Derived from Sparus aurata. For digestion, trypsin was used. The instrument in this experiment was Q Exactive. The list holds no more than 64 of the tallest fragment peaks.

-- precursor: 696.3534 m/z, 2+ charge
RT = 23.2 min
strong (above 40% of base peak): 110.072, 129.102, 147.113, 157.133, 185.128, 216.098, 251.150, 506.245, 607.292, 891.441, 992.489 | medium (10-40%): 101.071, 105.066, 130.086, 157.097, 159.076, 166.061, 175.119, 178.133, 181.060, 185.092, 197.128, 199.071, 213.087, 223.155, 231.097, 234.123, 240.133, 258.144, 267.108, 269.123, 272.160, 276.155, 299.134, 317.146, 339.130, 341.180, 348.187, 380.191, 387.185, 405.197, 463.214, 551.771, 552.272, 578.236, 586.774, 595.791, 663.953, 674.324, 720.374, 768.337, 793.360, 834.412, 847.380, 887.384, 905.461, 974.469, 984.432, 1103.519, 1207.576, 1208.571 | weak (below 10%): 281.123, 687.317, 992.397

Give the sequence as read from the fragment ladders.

Given a precursor m/z of 696.3534 and a charge of 2+, the neutral mass equals 1390.692 Da.

y series read C-terminus first; origin at water plus a proton (19.018):
y1 147.113: +128.095 = K
y2 276.155: +129.042 = E
y3 405.197: +129.042 = E
y4 506.245: +101.048 = T
y5 607.292: +101.047 = T
y6 720.374: +113.082 = L/I
y7 834.412: +114.038 = N
y8 891.441: +57.029 = G
y9 992.489: +101.048 = T
y11 1207.576: +215.087 = tentatively N + T, or Q + S, order unknown
Between the last y ion and the whole peptide (MH+): 184.12 = tentatively A + L/I, order unknown

b series read N-terminus first; origin at a proton (1.007):
b2 185.128: +184.121 = tentatively A + L/I, order unknown
b3 272.160: +87.032 = S

Between the cleavages of b 272.160 and y 992.489, by the precursor mass: 128.06 = Q

Combined: (184.121 Da)SQTGNLTTEEK. These steps give only the mass of each gap. Mass does not tell L from I, so L stands for either.

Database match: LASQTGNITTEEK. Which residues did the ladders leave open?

184.121 = LA (calculated 184.121)
Whole peptide: calculated 1390.694 Da, measured 1390.692.

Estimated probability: 0.99
Matched peaks:
147.11,y1
276.16,y2
405.20,y3
506.25,y4
607.29,y5
720.37,y6
834.41,y7
891.44,y8
992.49,y9
1207.58,y11
185.13,b2
272.16,b3
129.10,y1-H2O
130.09,y1-NH3
258.14,y2-H2O
387.19,y3-H2O
974.47,y9-H2O
1103.52,y10-NH3
551.77,y10-H2O++
157.13,a2
159.08,AS internal
213.09,TE-H2O internal
216.10,SQ internal
231.10,TE internal
299.13,SQT-H2O internal
317.15,SQT internal
101.07,imm. Q
552.27,y10-H2O++ M+1
1208.57,y11 M+1